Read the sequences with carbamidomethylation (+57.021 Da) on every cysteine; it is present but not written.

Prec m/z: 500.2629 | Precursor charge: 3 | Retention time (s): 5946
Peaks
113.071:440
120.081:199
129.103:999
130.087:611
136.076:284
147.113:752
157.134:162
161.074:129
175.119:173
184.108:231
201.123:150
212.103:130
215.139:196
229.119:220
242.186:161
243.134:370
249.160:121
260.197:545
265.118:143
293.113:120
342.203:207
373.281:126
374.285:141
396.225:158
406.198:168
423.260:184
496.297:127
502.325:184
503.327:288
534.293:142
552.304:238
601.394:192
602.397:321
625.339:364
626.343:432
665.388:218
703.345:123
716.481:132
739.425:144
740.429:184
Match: GMLKDSAMLEYLK (0.99)
Calculated mass: 1497.7571 Da; Bonds covered: 6 of 12; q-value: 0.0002; Taxon: Mus musculus; Measured neutral mass: 1497.767 Da
Assigned peaks:
129.10 → y1-18
147.11 → y1
130.09 → y1-17
260.20 → y2
136.08 → imm Y
552.30 → y4
665.39 → y5
423.26 → y3
406.20 → int(LEY)
242.19 → y2-18
534.29 → y4-18
161.07 → a2
703.35 → b7

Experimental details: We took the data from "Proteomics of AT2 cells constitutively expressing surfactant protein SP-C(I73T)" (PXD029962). The analysed material came from Mus musculus. Sample details: strain: C57BL/6J; material: isolated lung alveolar type 2 cells; genotype: Sftpc I73T knock-in with Emc3 deletion in AT2 cells (I73T/CreERT;Emc3 flox/flox). The protease here was trypsin. Acquired on Q Exactive HF with HCD.